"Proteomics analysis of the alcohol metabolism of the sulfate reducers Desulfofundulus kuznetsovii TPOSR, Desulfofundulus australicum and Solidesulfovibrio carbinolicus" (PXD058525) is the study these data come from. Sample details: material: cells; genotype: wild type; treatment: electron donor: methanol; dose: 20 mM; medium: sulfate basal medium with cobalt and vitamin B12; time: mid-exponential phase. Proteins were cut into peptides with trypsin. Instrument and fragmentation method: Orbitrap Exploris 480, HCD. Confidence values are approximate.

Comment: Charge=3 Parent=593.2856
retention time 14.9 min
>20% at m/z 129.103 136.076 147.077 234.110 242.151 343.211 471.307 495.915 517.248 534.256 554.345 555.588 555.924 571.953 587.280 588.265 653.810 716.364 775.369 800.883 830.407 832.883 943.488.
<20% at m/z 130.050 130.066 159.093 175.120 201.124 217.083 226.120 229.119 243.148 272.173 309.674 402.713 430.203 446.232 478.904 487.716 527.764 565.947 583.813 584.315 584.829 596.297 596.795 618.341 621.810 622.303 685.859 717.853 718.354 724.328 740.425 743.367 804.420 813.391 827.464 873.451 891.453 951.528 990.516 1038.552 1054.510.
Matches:
#1 LDDKDHYSWM(ox)KAPR 0.99
Monoisotopic mass: 1776.8254 Da | Bond coverage: 13 of 13 | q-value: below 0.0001 | From protein: Periplasmic [NiFe] hydrogenase large subunit (C3Y92_13770, A0A4V0YR16) | Protein positions: 362-375 | Measured neutral mass: 1776.835 Da | Residues whose order the peaks leave open: none
Interpreted peaks:
571.953: precursor-CH4SO 3+
832.883: y(13) 2+
471.307: y(4)
775.369: y(12) 2+
517.248: y(12) 3+
800.883: y(13)-CH4SO 2+
343.211: y(3)
653.810: y(10) 2+
555.924: y(13) 3+ M+1
587.280: precursor-H2O 3+
554.345: y(5)-CH4SO
555.588: y(13) 3+
136.076: Imm-Y
596.795: y(9) 2+ M+1
743.367: y(12)-CH4SO 2+
596.297: y(9) 2+
891.453: y(7)
272.173: y(2)
724.328: b(6)
618.341: y(5)
621.810: y(10)-CH4SO 2+
201.124: a(2)
229.119: b(2)
527.764: y(8) 2+
740.425: y(6)-CH4SO
718.354: y(11) 2+ M+1
446.232: y(7) 2+
717.853: y(11) 2+
175.120: y(1)
159.093: Imm-W
487.716: b(8) 2+
478.904: y(11) 3+
873.451: y(7)-H2O
309.674: y(5) 2+
804.420: y(6)
1054.510: y(8)
990.516: y(8)-CH4SO
402.713: y(6) 2+